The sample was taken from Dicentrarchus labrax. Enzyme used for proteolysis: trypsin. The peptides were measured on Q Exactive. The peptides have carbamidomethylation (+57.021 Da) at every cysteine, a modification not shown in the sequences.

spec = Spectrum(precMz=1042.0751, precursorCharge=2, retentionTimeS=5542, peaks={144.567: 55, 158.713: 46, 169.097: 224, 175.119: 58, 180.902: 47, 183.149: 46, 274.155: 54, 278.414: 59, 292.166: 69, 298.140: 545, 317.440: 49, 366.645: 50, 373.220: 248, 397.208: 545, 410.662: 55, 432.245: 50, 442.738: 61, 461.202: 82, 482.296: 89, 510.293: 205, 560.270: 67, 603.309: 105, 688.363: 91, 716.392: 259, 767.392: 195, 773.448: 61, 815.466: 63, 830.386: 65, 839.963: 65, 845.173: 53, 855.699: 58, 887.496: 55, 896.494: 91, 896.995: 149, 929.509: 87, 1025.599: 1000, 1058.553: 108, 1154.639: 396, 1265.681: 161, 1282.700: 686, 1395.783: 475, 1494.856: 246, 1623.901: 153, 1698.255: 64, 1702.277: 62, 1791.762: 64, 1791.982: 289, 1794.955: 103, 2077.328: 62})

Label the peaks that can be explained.
ion	m/z
y1 +R	175.12
y3 +PT	373.22
y5 +TE	603.31
y6 +L	716.39
y7 +V	815.47
y9 +PL	1025.60
y10 +E	1154.64
y11 +Q	1282.70
y12 +I	1395.78
y13 +V	1494.86
y14 +E	1623.90
y16 +PA	1791.98
y16^2	896.49
b2 +KY	292.17
b6	688.36
b8 +IQ	929.51
b9 +E	1058.55
y11-17	1265.68
y16-18^2	887.50
b2-18	274.16
int. PA	169.10
int. PAE	298.14
int. PAEV	397.21
int. YPAE	461.20
int. PAEVI	510.29
y16^2 iso1	897.00

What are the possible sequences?
- KYPAEVIQEPLVLTEPTR [confident]

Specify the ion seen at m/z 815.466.
Peak m/z 815.466 -> y7: the last 7 residues (VLTEPTR), charge 1+.

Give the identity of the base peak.
The ion at m/z 1025.599 is y9, corresponding to the last 9 residues (PLVLTEPTR), charge 1+.